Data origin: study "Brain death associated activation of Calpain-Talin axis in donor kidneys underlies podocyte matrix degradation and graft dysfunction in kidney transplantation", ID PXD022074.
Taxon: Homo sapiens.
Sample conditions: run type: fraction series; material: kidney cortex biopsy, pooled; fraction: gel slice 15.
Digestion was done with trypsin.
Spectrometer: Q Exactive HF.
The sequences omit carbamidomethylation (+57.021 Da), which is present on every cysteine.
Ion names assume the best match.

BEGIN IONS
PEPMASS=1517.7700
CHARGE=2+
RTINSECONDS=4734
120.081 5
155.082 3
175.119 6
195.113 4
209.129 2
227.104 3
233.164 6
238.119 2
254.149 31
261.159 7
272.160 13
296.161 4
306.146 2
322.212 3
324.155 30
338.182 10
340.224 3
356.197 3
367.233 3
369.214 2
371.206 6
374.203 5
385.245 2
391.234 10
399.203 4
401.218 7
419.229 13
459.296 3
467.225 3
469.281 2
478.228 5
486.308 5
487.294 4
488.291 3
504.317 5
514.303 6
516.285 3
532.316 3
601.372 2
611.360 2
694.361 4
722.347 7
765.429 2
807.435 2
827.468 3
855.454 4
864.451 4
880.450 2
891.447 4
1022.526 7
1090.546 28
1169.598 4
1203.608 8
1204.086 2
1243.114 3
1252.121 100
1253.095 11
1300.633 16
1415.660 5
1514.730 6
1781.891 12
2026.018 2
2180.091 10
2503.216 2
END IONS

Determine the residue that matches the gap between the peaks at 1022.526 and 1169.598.
The distance between the peaks is 147.072, which fits the residue mass of phenylalanine (F), 147.068.

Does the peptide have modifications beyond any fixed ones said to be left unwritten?
None to report.

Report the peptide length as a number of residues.
It contains 29 residues.

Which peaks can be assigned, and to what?
175.119  y1 +R
338.182  y2 +Y
467.225  y3 +E
807.435  y7
864.451  y8 +G
1022.526  y10 +GT
1169.598  y11 +F
1300.633  y12 +M
1415.660  y13 +D
1514.730  y14 +V
1781.891  y17 +PGI
891.447  y17²⁺
2026.018  y19 +PF
2180.091  y21 +PG
1090.546  y21²⁺
2503.216  y24 +PPE
1252.121  y24²⁺
272.160  b3 +GTL
419.229  b4 +F
532.316  b5 +L
855.454  b8 +PPE
1243.114  y24-H2O²⁺
254.149  b3-H2O
401.218  b4-H2O
514.303  b5-H2O
611.360  b6-H2O
391.234  a4
504.317  a5
827.468  a8
155.082  int. PG
195.113  int. PP
227.104  int. PE
233.164  int. LF-CO
261.159  int. LF
306.146  int. FGT
324.155  int. PPE
367.233  int. PGIV
399.203  int. PGPF
478.228  int. PPEPG
120.081  immonium F

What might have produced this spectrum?
GTLFLPPEPGPFPGIVDMFGTGGGLLEYR
Posterior probability: 99%

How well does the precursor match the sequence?
With a calculated m/z of 1517.7728, the error comes to -1.8 ppm.

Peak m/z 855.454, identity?
You are looking at b8 at m/z 855.454, which corresponds to the first 8 residues (GTLFLPPE), charge 1+.

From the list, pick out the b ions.
b3, b4, b5 and b8.